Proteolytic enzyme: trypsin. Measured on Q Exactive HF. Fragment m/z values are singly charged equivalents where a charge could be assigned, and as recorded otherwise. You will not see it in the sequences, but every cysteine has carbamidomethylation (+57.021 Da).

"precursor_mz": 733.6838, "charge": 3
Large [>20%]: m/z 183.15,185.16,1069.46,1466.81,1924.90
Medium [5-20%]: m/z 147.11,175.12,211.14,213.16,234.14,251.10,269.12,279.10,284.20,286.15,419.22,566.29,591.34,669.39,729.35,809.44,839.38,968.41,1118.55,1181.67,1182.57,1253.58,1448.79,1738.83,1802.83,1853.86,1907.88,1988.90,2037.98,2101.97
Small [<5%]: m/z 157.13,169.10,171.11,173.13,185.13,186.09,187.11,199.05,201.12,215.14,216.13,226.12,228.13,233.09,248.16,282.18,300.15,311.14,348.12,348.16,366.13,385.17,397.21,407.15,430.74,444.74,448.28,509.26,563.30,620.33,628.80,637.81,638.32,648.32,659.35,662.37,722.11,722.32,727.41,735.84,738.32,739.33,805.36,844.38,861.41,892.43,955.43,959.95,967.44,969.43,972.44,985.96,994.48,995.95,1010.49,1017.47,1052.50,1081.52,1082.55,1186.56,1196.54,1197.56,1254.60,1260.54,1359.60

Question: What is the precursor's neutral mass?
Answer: Subtract 1.00728 from the m/z and multiply the result by 3: 2198.030 Da.

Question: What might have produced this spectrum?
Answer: PLADTM(+15.99)RPDTLQDYFGQSK (0.99)

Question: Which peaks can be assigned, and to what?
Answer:
y(1)	147.11
y(2)	234.14
y(4)	419.22
y(5)	566.29
y(6)	729.35
y(7)	844.38
y(8)	972.44
y(10)	1186.56
y(15)	1802.83
y(17)	1988.90
y(18)	2101.97
b(2)	211.14
b(3)	282.18
b(4)	397.21
b(13)++	735.84
y(2)-H2O	216.13
y(15)-CH4SO	1738.83
y(16)-CH4SO	1853.86
y(17)-CH4SO	1924.90
y(17)-H2O++	985.96
y(18)-CH4SO	2037.98
a(2)	183.15
internal-LAD	300.15
internal-QDY	407.15

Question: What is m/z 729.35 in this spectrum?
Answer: For m/z 729.35, the assignment is y(6): the last 6 residues (YFGQSK), charge 1+.

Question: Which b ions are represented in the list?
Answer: b2, b3, b4 and b13.

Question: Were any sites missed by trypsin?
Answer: None present.

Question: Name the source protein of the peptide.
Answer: ATPase WRNIP1 (WRNIP1, Q96S55), residues 226 to 244.